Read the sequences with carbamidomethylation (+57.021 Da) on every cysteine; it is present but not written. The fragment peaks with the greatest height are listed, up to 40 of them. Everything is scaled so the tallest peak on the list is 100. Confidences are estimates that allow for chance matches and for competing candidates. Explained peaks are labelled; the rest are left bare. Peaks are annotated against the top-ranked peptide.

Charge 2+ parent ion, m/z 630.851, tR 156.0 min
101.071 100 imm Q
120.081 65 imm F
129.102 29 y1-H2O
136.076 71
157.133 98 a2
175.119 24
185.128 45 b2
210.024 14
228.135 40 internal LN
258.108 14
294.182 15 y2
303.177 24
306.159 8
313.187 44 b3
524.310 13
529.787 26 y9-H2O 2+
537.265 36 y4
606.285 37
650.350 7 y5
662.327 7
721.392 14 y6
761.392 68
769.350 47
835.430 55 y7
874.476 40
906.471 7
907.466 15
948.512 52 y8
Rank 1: ALQLNAINEFK, 99%
Modifications: none; Molecular formula: C57H93N15O17; Theoretical neutral mass: 1259.6874 Da; Protein's organism: Pseudomonas putida; Measured neutral mass: 1259.687 Da; Residues the ladder does not order: A1-L2, N8-E9, F10-K11
Probable co-eluting peptide: KASSFSALGGLVYSTDAGR, charge 3, m/z 629.66; its peaks: 175.119 y1, 303.177 y3, 606.285 y6, 769.350 y7, 906.471 b10

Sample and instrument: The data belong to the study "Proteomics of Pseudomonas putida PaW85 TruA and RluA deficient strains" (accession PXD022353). Sampled organism(s): Pseudomonas putida KT2440. Protease for the digest: trypsin. MS used: LTQ Orbitrap XL.